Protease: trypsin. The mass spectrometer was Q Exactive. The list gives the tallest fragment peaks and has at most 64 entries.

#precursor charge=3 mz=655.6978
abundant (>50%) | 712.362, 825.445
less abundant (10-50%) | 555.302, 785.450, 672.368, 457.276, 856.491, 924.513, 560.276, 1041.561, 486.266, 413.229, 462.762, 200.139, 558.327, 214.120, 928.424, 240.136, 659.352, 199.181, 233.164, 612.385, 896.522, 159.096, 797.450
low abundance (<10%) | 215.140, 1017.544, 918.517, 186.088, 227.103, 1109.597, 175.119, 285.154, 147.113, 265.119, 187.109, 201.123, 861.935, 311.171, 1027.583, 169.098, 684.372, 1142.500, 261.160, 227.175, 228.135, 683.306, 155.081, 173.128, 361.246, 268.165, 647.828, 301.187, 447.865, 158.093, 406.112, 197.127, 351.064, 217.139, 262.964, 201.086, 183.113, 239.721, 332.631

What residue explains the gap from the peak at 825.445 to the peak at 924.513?
The gap is 99.068, which matches valine (V), residue mass 99.068.

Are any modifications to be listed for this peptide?
No, none to report.

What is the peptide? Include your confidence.
RDLTPEIVNAALNTPAAAK
Reliability: high

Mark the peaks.
147.11 y(1), 158.09 internal NA-CO, 169.10 internal PA, 186.09 internal NA, 197.13 internal LT-H2O, 200.14 y(2)-H2O, 201.12 y(2)-NH3, 214.12 internal VN, 215.14 internal LT, 227.10 internal PE, 228.14 internal LN, 240.14 internal PAA, 285.15 internal VNA, 311.17 internal PAAA, 413.23 b(7)^2, 457.28 y(5), 462.76 b(8)^2, 486.27 b(4), 555.30 b(10)^2, 558.33 y(6), 672.37 y(7), 684.37 a(6), 712.36 b(6), 785.45 y(8), 797.45 a(7), 825.45 b(7), 856.49 y(9), 896.52 a(8), 924.51 b(8), 1041.56 y(11), 1109.60 b(10)

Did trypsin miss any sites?
Count: 1. Location: after R1.